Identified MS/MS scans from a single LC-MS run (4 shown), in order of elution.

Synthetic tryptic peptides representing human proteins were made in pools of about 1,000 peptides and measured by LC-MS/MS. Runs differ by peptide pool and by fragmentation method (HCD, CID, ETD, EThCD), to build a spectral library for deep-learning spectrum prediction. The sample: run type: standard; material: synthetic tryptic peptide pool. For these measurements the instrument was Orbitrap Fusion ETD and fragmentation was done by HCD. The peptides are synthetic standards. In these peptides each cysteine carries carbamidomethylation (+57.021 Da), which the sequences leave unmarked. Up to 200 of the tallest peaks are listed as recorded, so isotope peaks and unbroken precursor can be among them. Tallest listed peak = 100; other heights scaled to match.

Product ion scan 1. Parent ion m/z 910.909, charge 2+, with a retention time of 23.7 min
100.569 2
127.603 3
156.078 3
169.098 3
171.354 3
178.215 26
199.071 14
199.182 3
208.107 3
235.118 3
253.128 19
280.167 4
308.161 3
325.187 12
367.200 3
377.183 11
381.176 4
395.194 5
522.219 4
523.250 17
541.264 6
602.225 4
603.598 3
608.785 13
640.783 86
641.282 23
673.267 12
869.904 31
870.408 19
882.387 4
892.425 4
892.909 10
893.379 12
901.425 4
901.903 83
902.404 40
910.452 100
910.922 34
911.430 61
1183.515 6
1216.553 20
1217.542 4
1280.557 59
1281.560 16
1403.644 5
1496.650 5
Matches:
#1 QPVSEPPADQVASDM(+15.99)PH (prob. 90%)
PTMs: oxidation on M15; Calculated mass: 1819.8047 Da; Explained intensity: 69%; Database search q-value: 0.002
Matched peaks: {"156.078": "y1", "253.128": "y2", "602.225": "y5", "673.267": "y6", "1183.515": "y11", "1280.557": "y12", "640.783": "y12(2+)", "1496.650": "y14", "325.187": "b3", "541.264": "b5", "235.118": "y2-18", "882.387": "y8-18", "1216.553": "y12-64", "608.785": "y12-64(2+)", "208.107": "b2-18", "308.161": "b3-17", "395.194": "b4-17", "523.250": "b5-18", "1403.644": "b14-18", "901.903": "parent-18(2+)", "910.922": "parent(2+)", "169.098": "internal PA", "381.176": "internal PPAD", "641.282": "y12(2+) isotope", "902.404": "parent-18(2+) isotope", "911.430": "parent(2+) isotope", "1217.542": "y12-64 isotope", "1281.560": "y12 isotope"}

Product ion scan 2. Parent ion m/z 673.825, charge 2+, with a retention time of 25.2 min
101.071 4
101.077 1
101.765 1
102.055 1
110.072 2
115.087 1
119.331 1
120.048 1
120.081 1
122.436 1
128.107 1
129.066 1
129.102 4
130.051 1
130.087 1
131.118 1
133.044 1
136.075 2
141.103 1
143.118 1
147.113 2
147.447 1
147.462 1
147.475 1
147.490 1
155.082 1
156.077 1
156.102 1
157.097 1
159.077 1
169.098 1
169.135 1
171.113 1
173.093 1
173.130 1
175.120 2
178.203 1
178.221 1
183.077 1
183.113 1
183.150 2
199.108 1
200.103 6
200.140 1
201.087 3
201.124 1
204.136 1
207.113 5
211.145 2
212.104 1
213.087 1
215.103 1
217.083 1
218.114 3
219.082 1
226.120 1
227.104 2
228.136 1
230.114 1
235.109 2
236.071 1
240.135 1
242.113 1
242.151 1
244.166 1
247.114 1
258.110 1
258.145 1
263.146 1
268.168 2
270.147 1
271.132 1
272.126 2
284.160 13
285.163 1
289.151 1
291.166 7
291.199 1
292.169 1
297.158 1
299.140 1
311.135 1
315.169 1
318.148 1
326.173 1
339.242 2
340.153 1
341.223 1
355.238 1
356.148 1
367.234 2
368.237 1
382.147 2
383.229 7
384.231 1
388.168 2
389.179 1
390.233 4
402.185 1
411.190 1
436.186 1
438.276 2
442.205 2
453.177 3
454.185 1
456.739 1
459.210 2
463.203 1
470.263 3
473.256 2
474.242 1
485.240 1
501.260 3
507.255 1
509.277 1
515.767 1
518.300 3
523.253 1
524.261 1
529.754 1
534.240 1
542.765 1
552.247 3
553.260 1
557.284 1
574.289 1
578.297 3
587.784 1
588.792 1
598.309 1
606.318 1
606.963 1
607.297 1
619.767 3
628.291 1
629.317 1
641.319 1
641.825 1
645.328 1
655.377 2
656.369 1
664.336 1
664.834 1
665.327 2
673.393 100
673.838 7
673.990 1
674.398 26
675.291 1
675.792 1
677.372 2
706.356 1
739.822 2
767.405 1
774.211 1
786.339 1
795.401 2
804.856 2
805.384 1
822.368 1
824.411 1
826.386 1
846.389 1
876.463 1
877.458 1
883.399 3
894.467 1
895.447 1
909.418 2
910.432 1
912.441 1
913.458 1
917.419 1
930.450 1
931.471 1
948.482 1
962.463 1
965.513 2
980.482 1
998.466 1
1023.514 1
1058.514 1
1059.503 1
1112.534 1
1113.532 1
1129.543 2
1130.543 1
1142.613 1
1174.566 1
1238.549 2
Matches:
#1 SFM(+15.99)AVKSYQAQA (prob. 99%)
PTMs: oxidation on M3; Calculated mass: 1345.6336 Da; Explained intensity: 17%; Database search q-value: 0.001
Matched peaks: {"218.114": "y2", "289.151": "y3", "795.401": "y7", "894.467": "y8", "965.513": "y9", "1112.534": "y10", "235.109": "b2", "382.147": "b3", "453.177": "b4", "552.247": "b5", "930.450": "b8", "1058.514": "b9", "529.754": "b9(2+)", "1129.543": "b10", "629.317": "b11(2+)", "200.103": "y2-18", "201.087": "y2-17", "272.126": "y3-17", "876.463": "y8-18", "948.482": "y9-17", "474.242": "y9-18(2+)", "318.148": "b3-64", "389.179": "b4-64", "534.240": "b5-18", "912.441": "b8-18", "207.113": "a2", "524.261": "a5", "641.825": "parent-64(2+)", "664.834": "parent-18(2+)", "665.327": "parent-17(2+)", "507.255": "internal KSYQ", "101.071": "imm(Q)", "120.081": "imm(F)", "136.075": "imm(Y)", "454.185": "b4 isotope", "553.260": "b5 isotope", "877.458": "y8-18 isotope", "913.458": "b8-18 isotope", "1059.503": "b9 isotope", "1113.532": "y10 isotope", "1130.543": "b10 isotope"}

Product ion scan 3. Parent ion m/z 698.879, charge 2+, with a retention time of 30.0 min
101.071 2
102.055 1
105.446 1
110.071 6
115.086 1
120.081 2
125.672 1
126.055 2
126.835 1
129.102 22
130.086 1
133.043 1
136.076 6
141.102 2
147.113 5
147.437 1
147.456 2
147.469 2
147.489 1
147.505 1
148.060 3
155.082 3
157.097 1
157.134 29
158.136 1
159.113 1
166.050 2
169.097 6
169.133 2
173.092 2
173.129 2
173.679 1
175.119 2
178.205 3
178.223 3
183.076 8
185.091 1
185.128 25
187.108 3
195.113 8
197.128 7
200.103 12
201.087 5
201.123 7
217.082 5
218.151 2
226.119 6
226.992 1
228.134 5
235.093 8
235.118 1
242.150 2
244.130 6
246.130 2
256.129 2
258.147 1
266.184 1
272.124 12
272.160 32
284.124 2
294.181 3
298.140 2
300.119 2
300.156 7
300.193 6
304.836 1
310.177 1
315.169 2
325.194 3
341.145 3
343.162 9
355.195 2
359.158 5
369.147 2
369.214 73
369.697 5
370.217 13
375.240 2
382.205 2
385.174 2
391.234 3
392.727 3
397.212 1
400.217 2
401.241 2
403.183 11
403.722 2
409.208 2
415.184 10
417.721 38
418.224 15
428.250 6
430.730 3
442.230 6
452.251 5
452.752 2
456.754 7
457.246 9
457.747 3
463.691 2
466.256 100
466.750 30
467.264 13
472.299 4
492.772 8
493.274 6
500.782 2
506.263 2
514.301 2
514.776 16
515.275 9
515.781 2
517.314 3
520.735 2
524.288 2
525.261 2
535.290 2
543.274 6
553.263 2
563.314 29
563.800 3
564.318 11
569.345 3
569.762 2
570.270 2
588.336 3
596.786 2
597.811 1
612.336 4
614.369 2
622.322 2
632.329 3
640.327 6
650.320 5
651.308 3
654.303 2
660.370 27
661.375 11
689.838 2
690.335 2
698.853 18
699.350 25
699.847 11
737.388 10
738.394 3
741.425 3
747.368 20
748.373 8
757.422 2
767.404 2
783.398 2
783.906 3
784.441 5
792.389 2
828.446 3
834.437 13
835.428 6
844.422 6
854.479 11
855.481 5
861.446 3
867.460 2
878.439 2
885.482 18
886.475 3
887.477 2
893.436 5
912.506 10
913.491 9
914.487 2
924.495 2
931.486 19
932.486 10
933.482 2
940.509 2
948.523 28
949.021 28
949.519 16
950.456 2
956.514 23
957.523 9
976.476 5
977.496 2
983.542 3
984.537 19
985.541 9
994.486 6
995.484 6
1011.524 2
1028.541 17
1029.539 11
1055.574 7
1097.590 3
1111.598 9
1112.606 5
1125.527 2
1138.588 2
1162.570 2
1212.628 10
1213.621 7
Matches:
#1 ALDDKPPPPPPPVG (prob. 99%)
PTMs: none; Calculated mass: 1395.7398 Da; Explained intensity: 40%; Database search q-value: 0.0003
Matched peaks: {"272.160": "y3", "369.214": "y4", "563.314": "y6", "660.370": "y7", "757.422": "y8", "854.479": "y9", "1097.590": "y11", "1212.628": "y12", "185.128": "b2", "300.156": "b3", "415.184": "b4", "543.274": "b5", "640.327": "b6", "737.388": "b7", "834.437": "b8", "417.721": "b8(2+)", "931.486": "b9", "1028.541": "b10", "514.776": "b10(2+)", "157.097": "y2-18", "597.811": "y12-18(2+)", "525.261": "b5-18", "622.322": "b6-18", "409.208": "b8-17(2+)", "913.491": "b9-18", "457.246": "b9-18(2+)", "1011.524": "b10-17", "506.263": "b10-17(2+)", "157.134": "a2", "515.275": "a5", "612.336": "a6", "169.133": "internal PV-28", "195.113": "internal PP", "197.128": "internal PV", "244.130": "internal DK", "294.181": "internal PPV", "359.158": "internal DDK", "391.234": "internal PPPV", "158.136": "a2 isotope", "370.217": "y4 isotope", "418.224": "b8(2+) isotope", "457.747": "b9-18(2+) isotope", "564.318": "y6 isotope", "661.375": "y7 isotope", "738.394": "b7 isotope", "835.428": "b8 isotope", "855.481": "y9 isotope", "914.487": "b9-18 isotope", "932.486": "b9 isotope", "933.482": "b9 2nd isotope", "1029.539": "b10 isotope", "1213.621": "y12 isotope"}

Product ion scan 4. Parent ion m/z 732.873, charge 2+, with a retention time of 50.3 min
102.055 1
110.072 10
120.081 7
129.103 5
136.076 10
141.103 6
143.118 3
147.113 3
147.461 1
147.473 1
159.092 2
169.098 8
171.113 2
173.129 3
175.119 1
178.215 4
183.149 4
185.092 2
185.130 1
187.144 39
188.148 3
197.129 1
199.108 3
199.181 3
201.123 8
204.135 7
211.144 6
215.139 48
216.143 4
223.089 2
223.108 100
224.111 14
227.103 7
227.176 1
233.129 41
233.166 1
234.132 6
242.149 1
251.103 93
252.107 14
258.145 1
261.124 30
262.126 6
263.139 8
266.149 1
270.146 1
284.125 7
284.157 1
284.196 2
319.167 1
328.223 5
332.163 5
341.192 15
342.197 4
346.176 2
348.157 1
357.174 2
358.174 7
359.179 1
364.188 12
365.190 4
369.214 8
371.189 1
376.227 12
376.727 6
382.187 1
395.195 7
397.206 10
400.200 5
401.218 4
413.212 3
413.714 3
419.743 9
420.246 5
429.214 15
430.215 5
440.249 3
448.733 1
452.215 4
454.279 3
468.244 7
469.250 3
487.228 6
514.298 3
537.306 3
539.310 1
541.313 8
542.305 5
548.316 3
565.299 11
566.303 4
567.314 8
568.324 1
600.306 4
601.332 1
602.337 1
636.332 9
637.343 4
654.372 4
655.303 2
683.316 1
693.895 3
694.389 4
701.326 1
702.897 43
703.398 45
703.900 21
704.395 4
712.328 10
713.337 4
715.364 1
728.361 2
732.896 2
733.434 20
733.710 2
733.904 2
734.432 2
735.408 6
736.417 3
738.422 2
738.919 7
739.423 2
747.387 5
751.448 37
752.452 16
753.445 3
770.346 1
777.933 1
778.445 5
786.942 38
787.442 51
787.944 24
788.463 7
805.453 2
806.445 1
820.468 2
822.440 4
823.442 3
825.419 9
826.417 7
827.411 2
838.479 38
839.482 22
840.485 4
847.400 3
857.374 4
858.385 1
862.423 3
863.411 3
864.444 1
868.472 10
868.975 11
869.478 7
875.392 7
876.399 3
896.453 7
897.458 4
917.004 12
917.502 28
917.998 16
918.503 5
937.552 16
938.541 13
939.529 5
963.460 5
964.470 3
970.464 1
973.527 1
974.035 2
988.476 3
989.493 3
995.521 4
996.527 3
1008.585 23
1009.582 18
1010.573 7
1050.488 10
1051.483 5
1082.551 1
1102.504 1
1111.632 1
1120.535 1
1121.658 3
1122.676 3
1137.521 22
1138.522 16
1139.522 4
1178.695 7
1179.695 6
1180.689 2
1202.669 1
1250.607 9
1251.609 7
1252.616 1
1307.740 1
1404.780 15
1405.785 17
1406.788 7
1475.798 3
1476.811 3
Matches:
#1 TLISSTDFLSHPF (prob. 99%)
PTMs: none; Calculated mass: 1463.7296 Da; Explained intensity: 14%; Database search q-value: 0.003
Matched peaks: {"263.139": "y2", "400.200": "y3", "487.228": "y4", "600.306": "y5", "747.387": "y6", "963.460": "y8", "1050.488": "y9", "1137.521": "y10", "1250.607": "y11", "215.139": "b2", "328.223": "b3", "382.187": "y3-18", "197.129": "b2-18", "187.144": "a2", "110.072": "imm(H)", "120.081": "imm(F)", "188.148": "a2 isotope", "216.143": "b2 isotope", "964.470": "y8 isotope", "1051.483": "y9 isotope", "1138.522": "y10 isotope", "1139.522": "y10 2nd isotope", "1251.609": "y11 isotope", "1252.616": "y11 2nd isotope"}